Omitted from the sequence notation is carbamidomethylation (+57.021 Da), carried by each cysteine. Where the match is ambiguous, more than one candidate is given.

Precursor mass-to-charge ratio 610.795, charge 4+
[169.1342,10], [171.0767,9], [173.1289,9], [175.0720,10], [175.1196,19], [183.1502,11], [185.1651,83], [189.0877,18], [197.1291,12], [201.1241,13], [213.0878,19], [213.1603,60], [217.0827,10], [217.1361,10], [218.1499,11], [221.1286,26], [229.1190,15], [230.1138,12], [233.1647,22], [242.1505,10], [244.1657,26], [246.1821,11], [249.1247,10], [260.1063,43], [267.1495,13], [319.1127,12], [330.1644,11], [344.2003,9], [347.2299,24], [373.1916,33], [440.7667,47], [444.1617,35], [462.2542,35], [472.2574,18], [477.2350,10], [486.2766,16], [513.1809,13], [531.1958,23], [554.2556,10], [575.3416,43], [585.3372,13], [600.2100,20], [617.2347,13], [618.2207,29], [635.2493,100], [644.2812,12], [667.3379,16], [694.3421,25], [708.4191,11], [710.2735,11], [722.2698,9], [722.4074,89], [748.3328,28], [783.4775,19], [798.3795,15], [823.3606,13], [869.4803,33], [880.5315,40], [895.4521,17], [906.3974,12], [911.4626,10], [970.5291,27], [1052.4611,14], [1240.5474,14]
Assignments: 246.1821 (y(2)), 347.2299 (y(3)), 462.2542 (y(4)), 575.3416 (y(5)), 722.4074 (y(6)), 869.4803 (y(7)), 970.5291 (y(8)), 189.0877 (b(2)), 1240.5474 (b(12)), 171.0767 (b(2)-18), 554.2556 (b(11)-18^2), 330.1644 (internal-IDT), 477.2350 (internal-FIDT)
Rank 1: TSTQLAHGVDDDTETFFIDTVK, probability 0.90
Share of listed intensity explained: 23%
Backbone bonds with an ion: 9 of 21
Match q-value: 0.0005
Protein: fumarate reductase (NADH) (M513_05825, A0A085NAE4)
Species: Trichuris suis
Observed mass: 2439.151 Da
Order not fixed by the main ion series: T1-S2, T3-D12, T13-E14, V21-K22

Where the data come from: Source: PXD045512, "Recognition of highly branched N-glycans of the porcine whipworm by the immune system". The sample originates from Trichuris suis. SDS-PAGE band excised, reduced, alkylated, in-gel trypsin digestion; nano-LC on Acclaim PepMap C18 (25 cm) with acetonitrile/formic acid gradient; Q Exactive HF Orbitrap, positive mode, top-10 HCD data-dependent acquisition. Protease for the digest: trypsin.